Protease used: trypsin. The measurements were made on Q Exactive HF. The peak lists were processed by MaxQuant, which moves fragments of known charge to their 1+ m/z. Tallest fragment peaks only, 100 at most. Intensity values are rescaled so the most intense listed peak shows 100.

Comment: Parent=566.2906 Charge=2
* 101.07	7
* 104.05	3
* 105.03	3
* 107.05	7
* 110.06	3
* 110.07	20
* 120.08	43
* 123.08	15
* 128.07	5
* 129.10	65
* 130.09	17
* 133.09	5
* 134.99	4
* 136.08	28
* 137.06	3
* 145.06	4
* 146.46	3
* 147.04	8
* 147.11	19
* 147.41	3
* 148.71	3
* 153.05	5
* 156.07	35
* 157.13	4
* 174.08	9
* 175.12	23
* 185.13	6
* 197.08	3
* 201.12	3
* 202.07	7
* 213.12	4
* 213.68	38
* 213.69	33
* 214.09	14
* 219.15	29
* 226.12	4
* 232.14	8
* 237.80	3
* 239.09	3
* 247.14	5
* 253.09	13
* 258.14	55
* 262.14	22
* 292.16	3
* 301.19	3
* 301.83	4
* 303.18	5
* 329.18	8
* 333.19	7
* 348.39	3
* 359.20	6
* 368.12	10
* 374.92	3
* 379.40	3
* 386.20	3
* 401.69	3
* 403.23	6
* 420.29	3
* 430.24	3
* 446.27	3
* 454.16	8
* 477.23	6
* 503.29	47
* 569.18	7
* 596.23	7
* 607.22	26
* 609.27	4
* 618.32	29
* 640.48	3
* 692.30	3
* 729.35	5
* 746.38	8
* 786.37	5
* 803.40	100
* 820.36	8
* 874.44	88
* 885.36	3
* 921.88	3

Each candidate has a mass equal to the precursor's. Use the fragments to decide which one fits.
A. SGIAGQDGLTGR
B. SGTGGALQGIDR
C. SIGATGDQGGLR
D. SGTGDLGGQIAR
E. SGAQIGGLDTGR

Candidate A.

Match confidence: firm, 99%
Peak identities:
101.07,immonium Q
145.06,b2+
175.12,y1+
232.14,y2+
258.14,b3+
301.19,a4+
329.18,b4+
333.19,y3+
386.20,b5+
446.27,y4+
503.29,y5+
618.32,y6+
729.35,y7-NH3+
746.38,y7+
786.37,y8-NH3+
803.40,y8+
874.44,y9+